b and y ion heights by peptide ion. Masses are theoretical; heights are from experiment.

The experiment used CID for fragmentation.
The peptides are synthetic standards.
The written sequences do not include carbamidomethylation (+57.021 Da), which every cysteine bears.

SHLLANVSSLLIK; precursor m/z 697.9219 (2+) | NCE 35
225.098 35 (b2)
260.197 4 (y2)
338.182 66 (b3)
373.281 6 (y3)
411.727 1 (b8++)
437.274 2 (y8++)
451.266 25 (b4)
486.365 5 (y4)
511.785 3 (b10++)
522.303 24 (b5)
568.327 4 (b11++)
573.397 10 (y5)
585.876 2 (y11++)
624.869 4 (b12++)
636.346 13 (b6)
654.406 15 (y12++)
660.429 35 (y6)
735.415 22 (b7)
759.497 16 (y7)
822.447 7 (b8)
873.540 54 (y8)
909.479 3 (b9)
944.578 93 (y9)
1022.563 9 (b10)
1057.662 100 (y10)
1135.647 14 (b11)
1170.746 85 (y11)
1248.731 10 (b12)

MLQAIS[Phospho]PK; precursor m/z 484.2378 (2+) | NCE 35
147.113 5 (y1)
244.166 31 (y2)
245.132 68 (b2)
262.628 2 (y4++)
298.146 3 (y5++)
373.190 44 (b3)
411.164 93 (y3)
418.717 17 (y7++)
444.228 38 (b4)
524.248 29 (y4)
557.312 59 (b5)
595.285 100 (y5)
723.344 76 (y6)
724.310 27 (b6)
821.363 22 (b7)
836.428 24 (y7)

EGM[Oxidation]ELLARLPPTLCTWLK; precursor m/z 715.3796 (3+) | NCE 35
334.107 2 (b3)
446.276 3 (y3)
458.731 6 (b8++)
509.773 1 (y8++)
515.273 20 (b9++)
547.324 2 (y4)
558.299 100 (y9++)
563.800 15 (b10++)
576.233 3 (b5)
612.326 2 (b11++)
614.842 8 (y10++)
662.850 3 (b12++)
689.317 4 (b6)
692.892 15 (y11++)
707.354 8 (y5)
728.411 32 (y12++)
760.355 2 (b7)
784.953 33 (y13++)
820.439 3 (y6)
841.495 7 (y14++)
906.016 5 (y15++)
916.456 5 (b8)
921.486 2 (y7)
942.971 1 (b16++)
979.534 3 (y16++)
999.513 4 (b17++)
1018.539 31 (y8)
1029.540 25 (b9)
1115.592 43 (y9)
1228.676 2 (y10)

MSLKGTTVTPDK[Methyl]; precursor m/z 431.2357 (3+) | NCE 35
161.128 3 (y1)
187.108 5 (y3++)
219.080 8 (b2)
230.633 3 (b4++)
237.632 15 (y4++)
276.155 2 (y2)
287.166 5 (y5++)
309.668 1 (b6++)
332.164 2 (b3)
337.690 3 (y6++)
360.191 7 (b7++)
373.208 49 (y3)
388.213 3 (y7++)
409.726 32 (b8++)
416.724 11 (y8++)
460.259 24 (b4)
474.256 68 (y4)
480.772 5 (y9++)
508.776 2 (b10++)
517.280 1 (b5)
537.314 31 (y10++)
566.289 4 (b11++)
573.324 14 (y5)
580.830 100 (y11++)
618.328 4 (b6)
674.372 2 (y6)
719.376 15 (b7)
818.444 11 (b8)
919.492 2 (b9)

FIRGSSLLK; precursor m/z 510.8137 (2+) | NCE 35
147.113 4 (y1)
260.197 11 (y2)
261.160 2 (b2)
373.281 2 (y3)
381.219 3 (b7++)
417.261 3 (b3)
437.279 2 (y8++)
460.313 2 (y4)
474.282 3 (b4)
547.345 1 (y5)
561.314 3 (b5)
604.366 5 (y6)
648.346 6 (b6)
760.468 5 (y7)
761.430 63 (b7)
873.552 5 (y8)
874.515 100 (b8)

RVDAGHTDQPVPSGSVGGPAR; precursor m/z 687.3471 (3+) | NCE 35
369.188 2 (b7++)
371.204 4 (b3)
400.230 1 (y4)
426.702 11 (b8++)
442.733 19 (y10++)
457.252 4 (y5)
490.731 42 (b9++)
492.267 5 (y11++)
499.262 2 (b5)
539.257 19 (b10++)
540.793 5 (y12++)
556.320 2 (y6)
588.791 66 (b11++)
604.823 2 (y13++)
636.321 5 (b6)
637.318 3 (b12++)
643.352 2 (y7)
700.374 4 (y8)
752.861 1 (b15++)
787.406 5 (y9)
802.395 2 (b16++)
845.419 4 (y18++)
852.396 9 (b8)
884.458 100 (y10)
943.461 1 (b20++)
980.454 11 (b9)
983.527 2 (y11)
1080.580 11 (y12)
1176.576 6 (b11)
1208.638 1 (y13)

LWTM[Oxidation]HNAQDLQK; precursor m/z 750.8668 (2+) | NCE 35
275.171 5 (y2)
300.171 15 (b2)
388.255 40 (y3)
401.218 10 (b3)
477.244 15 (y8++)
503.282 30 (y4)
548.254 15 (b4)
550.761 20 (y9++)
557.243 25 (b9++)
601.285 100 (y10++)
613.785 10 (b10++)
631.341 15 (y5)
677.814 35 (b11++)
685.313 35 (b5)
694.325 35 (y11++)
702.378 50 (y6)
799.356 25 (b6)
816.421 45 (y7)
870.393 20 (b7)
953.480 60 (y8)
998.451 30 (b8)
1100.515 20 (y9)
1113.478 50 (b9)
1201.563 30 (y10)
1226.562 30 (b10)
1354.621 25 (b11)

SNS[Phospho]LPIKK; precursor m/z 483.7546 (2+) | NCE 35
147.113 17 (y1)
202.082 71 (b2)
243.176 2 (y4++)
275.208 38 (y2)
299.718 1 (y5++)
369.081 16 (b3)
383.217 21 (y6++)
388.292 10 (y3)
410.702 6 (b7++)
440.239 19 (y7++)
598.429 100 (y5)
692.302 8 (b6)
765.427 47 (y6)
820.396 13 (b7)

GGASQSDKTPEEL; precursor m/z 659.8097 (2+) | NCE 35
261.145 4 (y2)
273.119 2 (b4)
366.170 2 (b8++)
390.187 1 (y3)
401.178 5 (b5)
465.220 1 (b10++)
487.240 61 (y4)
488.210 14 (b6)
523.754 2 (y9++)
529.741 5 (b11++)
567.270 6 (y10++)
588.288 14 (y5)
594.262 100 (b12++)
603.237 10 (b7)
631.299 4 (y12++)
716.383 6 (y6)
731.332 14 (b8)
831.409 9 (y7)
832.380 81 (b9)
918.441 21 (y8)
929.432 2 (b10)
1046.500 3 (y9)
1058.475 24 (b11)
1133.532 1 (y10)
1187.517 1 (b12)